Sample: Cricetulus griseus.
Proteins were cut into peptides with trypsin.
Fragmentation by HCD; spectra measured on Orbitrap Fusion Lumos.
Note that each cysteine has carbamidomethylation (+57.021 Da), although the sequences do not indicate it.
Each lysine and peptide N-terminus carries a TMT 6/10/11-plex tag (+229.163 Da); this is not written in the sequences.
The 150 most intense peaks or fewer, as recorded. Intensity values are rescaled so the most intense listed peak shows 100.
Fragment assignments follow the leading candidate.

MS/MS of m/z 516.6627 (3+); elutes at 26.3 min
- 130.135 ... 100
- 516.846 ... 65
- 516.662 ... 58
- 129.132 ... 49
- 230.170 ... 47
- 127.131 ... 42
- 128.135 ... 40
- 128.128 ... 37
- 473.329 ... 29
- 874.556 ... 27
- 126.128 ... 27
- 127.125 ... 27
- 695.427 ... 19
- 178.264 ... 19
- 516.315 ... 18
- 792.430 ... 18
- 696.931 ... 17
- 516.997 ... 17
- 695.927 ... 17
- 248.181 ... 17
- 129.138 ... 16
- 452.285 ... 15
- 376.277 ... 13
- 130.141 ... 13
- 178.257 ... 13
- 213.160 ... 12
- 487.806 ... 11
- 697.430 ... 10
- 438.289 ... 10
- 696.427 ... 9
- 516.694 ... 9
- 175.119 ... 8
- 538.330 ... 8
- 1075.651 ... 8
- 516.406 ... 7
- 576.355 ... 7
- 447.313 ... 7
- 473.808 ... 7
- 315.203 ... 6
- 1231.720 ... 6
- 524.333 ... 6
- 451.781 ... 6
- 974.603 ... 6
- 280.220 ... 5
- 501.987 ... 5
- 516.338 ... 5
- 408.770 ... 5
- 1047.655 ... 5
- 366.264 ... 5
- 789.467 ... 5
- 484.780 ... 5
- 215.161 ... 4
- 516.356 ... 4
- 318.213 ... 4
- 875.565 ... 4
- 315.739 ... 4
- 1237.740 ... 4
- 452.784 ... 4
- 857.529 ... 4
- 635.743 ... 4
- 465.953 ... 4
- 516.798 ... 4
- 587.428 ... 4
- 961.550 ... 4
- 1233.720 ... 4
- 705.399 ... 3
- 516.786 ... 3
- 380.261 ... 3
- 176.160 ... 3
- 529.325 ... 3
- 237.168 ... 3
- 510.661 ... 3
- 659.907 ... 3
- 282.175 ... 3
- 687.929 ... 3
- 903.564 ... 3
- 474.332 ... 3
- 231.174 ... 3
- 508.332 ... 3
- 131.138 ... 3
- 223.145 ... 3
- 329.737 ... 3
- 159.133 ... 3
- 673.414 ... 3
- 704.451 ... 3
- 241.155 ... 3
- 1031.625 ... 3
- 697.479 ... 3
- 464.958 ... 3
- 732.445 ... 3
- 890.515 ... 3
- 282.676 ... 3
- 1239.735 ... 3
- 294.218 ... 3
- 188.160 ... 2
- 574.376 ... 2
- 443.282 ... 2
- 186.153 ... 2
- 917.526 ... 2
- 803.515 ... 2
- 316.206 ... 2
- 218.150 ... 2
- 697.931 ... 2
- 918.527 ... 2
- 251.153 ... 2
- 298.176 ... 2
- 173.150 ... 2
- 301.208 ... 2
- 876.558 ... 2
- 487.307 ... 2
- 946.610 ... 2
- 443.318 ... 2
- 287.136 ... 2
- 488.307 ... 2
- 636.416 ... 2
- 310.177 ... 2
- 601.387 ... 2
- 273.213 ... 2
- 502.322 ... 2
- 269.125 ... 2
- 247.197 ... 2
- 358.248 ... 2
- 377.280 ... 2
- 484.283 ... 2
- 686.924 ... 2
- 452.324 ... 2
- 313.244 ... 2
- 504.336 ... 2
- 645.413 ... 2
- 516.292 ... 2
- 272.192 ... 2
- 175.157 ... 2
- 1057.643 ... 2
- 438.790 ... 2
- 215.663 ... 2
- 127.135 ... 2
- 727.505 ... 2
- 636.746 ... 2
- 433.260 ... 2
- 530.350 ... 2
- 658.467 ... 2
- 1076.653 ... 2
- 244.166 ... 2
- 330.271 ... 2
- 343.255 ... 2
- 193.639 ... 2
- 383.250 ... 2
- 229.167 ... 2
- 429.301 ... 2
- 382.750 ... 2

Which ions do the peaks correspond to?
376.277	y1 +K
473.329	y2 +P
237.168	y2(2+)
574.376	y3 +T
645.413	y4 +A
732.445	y5 +S
789.467	y6 +G
890.515	y7 +T
961.550	y8 +A
587.428	b1 +K
294.218	b1(2+)
658.467	b2 +A
329.737	b2(2+)
380.261	b3(2+) +T
408.770	b4(2+) +G
903.564	b5 +S
452.285	b5(2+)
974.603	b6 +A
487.806	b6(2+)
1075.651	b7 +T
538.330	b7(2+)
443.282	b5-H2O(2+)
1057.643	b7-H2O
529.325	b7-H2O(2+)
946.610	a6
1047.655	a7
510.661	prec-H2O(3+)
516.662	prec(3+)
230.170	intact tag
126.128	reporter ion
127.125	reporter ion
127.131	reporter ion
127.135	reporter ion
128.128	reporter ion
128.135	reporter ion
129.132	reporter ion
129.138	reporter ion
130.135	reporter ion
130.141	reporter ion
131.138	reporter ion
231.174	intact tag isotope
377.280	y1 isotope
452.784	b5(2+) isotope
474.332	y2 isotope
488.307	b6(2+) isotope
1076.653	b7 isotope

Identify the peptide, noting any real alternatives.
  KATGSATPK (confidence 0.99)

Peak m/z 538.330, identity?
Ion: b7(2+). m/z: 538.330. Corresponds to the first 7 residues (KATGSAT), charge 2+.

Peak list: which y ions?
y1, y2, y3, y4, y5, y6, y7 and y8.

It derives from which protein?
Histone H1.3 (LOC100774468, A0A9J7JEG9), residues 140 to 148 (other genes whose proteins hold it: 1).

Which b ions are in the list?
b1, b2, b3, b4, b5, b6 and b7.